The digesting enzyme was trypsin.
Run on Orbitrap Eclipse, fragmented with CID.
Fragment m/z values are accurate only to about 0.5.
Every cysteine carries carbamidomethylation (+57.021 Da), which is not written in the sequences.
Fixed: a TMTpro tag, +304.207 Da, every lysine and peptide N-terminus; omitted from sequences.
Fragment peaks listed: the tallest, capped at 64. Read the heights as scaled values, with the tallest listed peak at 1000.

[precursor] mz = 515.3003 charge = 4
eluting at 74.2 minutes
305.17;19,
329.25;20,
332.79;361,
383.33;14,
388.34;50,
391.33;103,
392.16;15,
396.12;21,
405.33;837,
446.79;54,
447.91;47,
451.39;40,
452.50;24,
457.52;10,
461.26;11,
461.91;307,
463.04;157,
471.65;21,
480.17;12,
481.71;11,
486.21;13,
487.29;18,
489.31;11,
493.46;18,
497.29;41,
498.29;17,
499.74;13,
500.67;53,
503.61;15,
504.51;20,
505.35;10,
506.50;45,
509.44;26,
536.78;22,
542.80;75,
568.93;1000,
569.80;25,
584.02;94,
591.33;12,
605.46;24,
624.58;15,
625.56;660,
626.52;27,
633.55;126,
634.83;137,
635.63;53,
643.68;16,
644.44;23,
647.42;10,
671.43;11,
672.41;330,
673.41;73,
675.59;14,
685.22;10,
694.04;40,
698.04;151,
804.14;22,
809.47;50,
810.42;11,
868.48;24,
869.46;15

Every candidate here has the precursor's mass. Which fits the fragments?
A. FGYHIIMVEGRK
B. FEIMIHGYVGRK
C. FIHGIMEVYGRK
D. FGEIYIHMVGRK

Pick A, FGYHIIMVEGRK. The b and y ion matches total 18 for A, 8 for B, 8 for C and 8 for D.

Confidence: firm, 99%
Peak assignments:
- y7^2, 568.93
- b4^2, 405.33
- y8^2, 625.56
- y3^2, 332.79
- b3, 672.41
- b5^2, 461.91
- b9^2, 698.04
- b8^2, 633.55
- b7^2, 584.02
- b3+i, 673.41
- b4, 809.47
- y1, 451.39
- y9^2, 694.04
- a3, 644.44
- y11^2, 804.14
- b4+i, 810.42